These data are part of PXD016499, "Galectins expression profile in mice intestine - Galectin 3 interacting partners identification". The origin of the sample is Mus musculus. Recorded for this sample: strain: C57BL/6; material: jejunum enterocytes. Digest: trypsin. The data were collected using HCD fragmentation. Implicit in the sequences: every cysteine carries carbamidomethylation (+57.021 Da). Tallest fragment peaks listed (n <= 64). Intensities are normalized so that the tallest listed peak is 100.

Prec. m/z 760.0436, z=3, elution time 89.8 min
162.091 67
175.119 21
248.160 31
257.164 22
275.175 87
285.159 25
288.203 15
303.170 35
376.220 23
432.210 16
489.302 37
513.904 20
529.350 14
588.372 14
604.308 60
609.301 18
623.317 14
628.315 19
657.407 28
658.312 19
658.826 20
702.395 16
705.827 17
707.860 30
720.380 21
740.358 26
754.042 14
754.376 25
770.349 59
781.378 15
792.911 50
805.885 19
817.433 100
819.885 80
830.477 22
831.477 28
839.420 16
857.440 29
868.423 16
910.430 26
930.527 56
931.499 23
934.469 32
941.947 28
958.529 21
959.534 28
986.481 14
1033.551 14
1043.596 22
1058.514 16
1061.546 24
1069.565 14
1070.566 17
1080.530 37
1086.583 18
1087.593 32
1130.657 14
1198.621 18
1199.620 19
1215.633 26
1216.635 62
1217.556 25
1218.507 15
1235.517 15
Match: ENFSHPYCLSLLCQQILR
Probability correct: 90%
Runners-up: none
Theoretical neutral mass: 2277.1034 Da
Precursor mass error: +2.4 ppm
Explained intensity: 19%
Bond coverage: 8 of 17
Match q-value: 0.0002
Source protein: Myosin XVB (Myo15b, I7HPW8)
Order taken from the database: E1-L9, Q15-I16
Interpreted peaks:
  175.119 y1
  288.203 y2
  529.350 y4
  657.407 y5
  754.042 precursor-H2O^3
  754.376 precursor-NH3^3
  817.433 y6
  930.527 y7
  1043.596 y8
  1130.657 y9
  1218.507 b10-NH3
  1235.517 b10